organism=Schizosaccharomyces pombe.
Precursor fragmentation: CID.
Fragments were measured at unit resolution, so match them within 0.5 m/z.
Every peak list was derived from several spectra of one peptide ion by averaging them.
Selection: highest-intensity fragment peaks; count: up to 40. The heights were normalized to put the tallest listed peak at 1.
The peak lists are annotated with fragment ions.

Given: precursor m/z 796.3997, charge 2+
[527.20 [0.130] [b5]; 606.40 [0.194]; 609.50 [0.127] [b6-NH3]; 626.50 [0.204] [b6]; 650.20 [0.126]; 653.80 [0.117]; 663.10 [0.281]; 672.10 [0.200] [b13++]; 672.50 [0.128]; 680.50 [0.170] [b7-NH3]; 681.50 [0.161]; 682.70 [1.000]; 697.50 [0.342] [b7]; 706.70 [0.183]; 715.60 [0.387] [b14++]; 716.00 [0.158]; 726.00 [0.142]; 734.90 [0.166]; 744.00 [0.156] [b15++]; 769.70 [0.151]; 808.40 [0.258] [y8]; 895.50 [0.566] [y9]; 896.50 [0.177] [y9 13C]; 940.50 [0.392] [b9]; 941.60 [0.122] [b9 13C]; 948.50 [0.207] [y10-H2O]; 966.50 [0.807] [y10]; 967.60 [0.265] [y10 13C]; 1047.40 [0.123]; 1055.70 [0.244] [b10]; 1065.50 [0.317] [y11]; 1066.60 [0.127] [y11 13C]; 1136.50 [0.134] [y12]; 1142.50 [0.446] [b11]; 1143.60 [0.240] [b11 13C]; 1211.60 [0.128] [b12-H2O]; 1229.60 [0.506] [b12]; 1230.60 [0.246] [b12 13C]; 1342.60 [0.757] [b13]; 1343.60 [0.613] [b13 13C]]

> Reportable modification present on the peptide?
No, nothing to report.

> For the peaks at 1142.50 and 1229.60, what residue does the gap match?
The difference is 87.10, which corresponds to serine (S), residue mass 87.03.

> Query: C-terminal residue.
Serine, symbol S.

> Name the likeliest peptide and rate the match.
IVNEAVASRDSSLSGS (confidence 99%)

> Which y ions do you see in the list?
y8, y9, y10, y11 and y12.

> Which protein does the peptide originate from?
Rho-GTPase-activating protein 8 (rga8, Q09697), residues 762 to 777.

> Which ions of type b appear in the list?
b5, b6, b7, b9, b10, b11, b12, b13, b14 and b15.